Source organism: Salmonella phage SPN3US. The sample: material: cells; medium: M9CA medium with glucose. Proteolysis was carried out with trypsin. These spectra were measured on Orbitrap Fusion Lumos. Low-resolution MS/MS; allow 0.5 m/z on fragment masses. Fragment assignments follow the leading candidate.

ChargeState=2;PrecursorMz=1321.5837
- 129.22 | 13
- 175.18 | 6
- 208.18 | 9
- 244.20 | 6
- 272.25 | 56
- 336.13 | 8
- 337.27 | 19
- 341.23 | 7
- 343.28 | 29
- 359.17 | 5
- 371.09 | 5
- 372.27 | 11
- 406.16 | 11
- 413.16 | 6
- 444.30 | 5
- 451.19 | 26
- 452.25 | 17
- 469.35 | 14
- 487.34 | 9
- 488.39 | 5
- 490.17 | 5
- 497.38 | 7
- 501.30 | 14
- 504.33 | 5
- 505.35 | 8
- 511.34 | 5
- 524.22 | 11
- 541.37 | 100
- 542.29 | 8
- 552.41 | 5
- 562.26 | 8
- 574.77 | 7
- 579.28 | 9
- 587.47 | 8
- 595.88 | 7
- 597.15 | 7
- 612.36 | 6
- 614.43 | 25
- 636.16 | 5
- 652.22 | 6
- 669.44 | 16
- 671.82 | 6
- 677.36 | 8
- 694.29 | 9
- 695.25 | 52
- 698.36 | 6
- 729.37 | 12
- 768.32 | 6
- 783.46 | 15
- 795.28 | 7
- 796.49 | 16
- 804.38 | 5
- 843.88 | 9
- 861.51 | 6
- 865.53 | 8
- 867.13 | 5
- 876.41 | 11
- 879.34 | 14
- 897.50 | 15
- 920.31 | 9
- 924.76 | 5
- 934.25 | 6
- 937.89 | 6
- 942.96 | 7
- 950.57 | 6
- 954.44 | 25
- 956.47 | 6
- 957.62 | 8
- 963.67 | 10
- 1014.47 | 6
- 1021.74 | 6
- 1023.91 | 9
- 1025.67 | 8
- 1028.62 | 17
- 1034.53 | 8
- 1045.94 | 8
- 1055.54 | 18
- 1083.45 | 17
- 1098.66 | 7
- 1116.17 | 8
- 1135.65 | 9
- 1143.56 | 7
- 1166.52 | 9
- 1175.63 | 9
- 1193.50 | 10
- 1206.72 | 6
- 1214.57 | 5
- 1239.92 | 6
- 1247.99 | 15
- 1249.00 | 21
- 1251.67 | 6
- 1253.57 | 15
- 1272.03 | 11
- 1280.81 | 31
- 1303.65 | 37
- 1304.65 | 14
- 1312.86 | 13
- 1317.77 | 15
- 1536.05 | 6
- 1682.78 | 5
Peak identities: y1 at 175.18, y2 at 272.25, y3 at 343.28, y4 at 444.30, y5 at 541.37, y6 at 669.44, y7 at 783.46, y8 at 897.50, y9 at 954.44, y10 at 1083.45, y12 at 1317.77, y14²⁺ at 768.32, y15 at 1682.78, b4 at 469.35, b2-H2O at 208.18, b3-H2O at 336.13, b3-NH3 at 337.27, b4-H2O at 451.19, b5-H2O at 579.28, b6-H2O at 694.29, b6-NH3 at 695.25, b7-H2O at 795.28, b7-NH3 at 796.49, prec-H2O²⁺ at 1312.86, y5 13C at 542.29
Best hit: QPQDKDTM(ox)FAFSM(ox)EGNNQPTAPR
Estimated confidence: almost certain
Elemental formula: C110H168N32O40S2 | Calculated monoisotopic mass: 2641.1537 Da | Precursor mass error: -0.3 ppm | Intensity explained: 42% | Bond coverage: 14 of 22 | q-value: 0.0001